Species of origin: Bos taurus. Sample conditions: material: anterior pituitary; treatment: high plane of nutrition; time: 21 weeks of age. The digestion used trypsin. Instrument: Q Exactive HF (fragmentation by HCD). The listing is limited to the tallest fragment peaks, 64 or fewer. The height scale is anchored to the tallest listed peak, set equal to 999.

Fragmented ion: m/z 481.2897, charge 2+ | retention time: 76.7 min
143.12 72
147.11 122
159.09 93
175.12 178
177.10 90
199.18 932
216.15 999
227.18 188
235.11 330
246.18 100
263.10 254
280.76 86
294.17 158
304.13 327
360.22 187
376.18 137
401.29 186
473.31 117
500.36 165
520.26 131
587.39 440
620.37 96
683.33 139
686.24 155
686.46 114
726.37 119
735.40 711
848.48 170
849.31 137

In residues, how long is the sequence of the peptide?
Peptide length = 8 residues.

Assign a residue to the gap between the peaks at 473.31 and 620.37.
The spacing of 147.06 matches phenylalanine (F), whose residue mass is 147.07.

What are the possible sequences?
LLDFLNVK (99%)

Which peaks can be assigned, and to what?
147.11 y1+, 199.18 a2+, 227.18 b2+, 246.18 y2+, 360.22 y3+, 376.18 internal LDF, 473.31 y4+, 620.37 y5+, 735.40 y6+, 848.48 y7+
Likely also present: RHPEYAVSVLLR (3+), giving 175.12 y1+, 294.17 b2+, 401.29 y3+, 500.36 y4+, 520.26 b4+, 587.39 y5+, 686.46 y6+